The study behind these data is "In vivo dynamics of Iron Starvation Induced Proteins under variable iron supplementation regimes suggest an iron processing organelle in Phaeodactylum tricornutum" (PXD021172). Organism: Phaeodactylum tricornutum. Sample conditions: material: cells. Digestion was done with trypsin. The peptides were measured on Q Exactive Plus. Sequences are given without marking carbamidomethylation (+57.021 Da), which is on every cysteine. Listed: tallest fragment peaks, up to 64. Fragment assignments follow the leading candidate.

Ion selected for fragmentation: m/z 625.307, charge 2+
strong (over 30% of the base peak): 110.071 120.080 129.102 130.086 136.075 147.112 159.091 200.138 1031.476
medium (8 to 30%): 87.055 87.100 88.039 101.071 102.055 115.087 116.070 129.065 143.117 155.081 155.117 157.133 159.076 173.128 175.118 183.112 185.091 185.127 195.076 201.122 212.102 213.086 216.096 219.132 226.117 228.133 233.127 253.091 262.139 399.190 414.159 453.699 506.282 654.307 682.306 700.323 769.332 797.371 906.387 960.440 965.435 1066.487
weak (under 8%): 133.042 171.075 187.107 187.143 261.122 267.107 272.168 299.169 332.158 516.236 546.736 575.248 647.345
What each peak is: 136.075 = imm. Y, 200.138 = b_2+, 1031.476 = b_10+, 700.323 = b_7+, 960.440 = b_9+, 399.190 = b_8++, 219.132 = y_2+, 414.159 = int(PSND), 797.371 = b_8+, 201.122 = y_2-H2O+, 88.039 = y_1-H2O+, 87.055 = imm. N, 682.306 = b_7-H2O+, 183.112 = b_2-NH3+, 332.158 = int(PYA), 516.236 = b_10++
Best candidate: KASPSNDPYALS (fairly confident)
Modified residues: none | Formula: C54H84N14O20 | Bond coverage: 5 of 11 | From protein: PDZ domain-containing protein (PHATRDRAFT_42501, B7FRI1) | Location: 744-755 | Observed mass: 1248.599 Da | Order not shown by the fragments: K1-A2, S3-D7, L11-S12